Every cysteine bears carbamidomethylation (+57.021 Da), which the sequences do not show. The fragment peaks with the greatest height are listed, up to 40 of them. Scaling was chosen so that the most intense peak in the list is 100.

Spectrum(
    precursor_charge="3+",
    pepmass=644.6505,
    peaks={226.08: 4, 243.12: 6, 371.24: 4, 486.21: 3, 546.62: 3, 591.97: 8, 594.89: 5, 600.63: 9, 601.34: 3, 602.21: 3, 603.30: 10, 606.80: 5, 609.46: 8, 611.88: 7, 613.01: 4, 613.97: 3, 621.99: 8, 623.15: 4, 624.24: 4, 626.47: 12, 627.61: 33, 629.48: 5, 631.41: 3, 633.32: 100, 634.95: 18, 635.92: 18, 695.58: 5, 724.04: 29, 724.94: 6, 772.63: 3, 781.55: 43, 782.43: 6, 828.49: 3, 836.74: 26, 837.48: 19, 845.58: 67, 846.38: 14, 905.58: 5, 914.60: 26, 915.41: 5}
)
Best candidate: NQQDGPSLVDKTELMEK [very strong]
Modifications: none | Mass error: -0.5 ppm | Explained intensity: 56% | Bonds covered: 6 of 16 | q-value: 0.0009 | Stretches of unproven order: N1-Q2, P6-S7, L8-K11, T12-K17
Peak identities: b12-H2O²⁺ (633.32), y15²⁺ (845.58), y14²⁺ (781.55), y13²⁺ (724.04), y15-H2O²⁺ or y15-NH3²⁺ (836.74), y10²⁺ (603.30), b11²⁺ (591.97), b2 (243.12), y12²⁺ (695.58), b3 (371.24), b2-NH3 (226.08), b4 (486.21), y5-H2O (631.41)

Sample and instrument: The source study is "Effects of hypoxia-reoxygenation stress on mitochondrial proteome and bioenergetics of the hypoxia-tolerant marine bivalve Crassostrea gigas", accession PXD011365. Sample species: Magallana gigas. Sample details: material: gill mitochondria; extract: phosphoprotein-enriched mitochondrial proteins. For digestion, trypsin was used. Fragment m/z values are accurate only to about 0.5.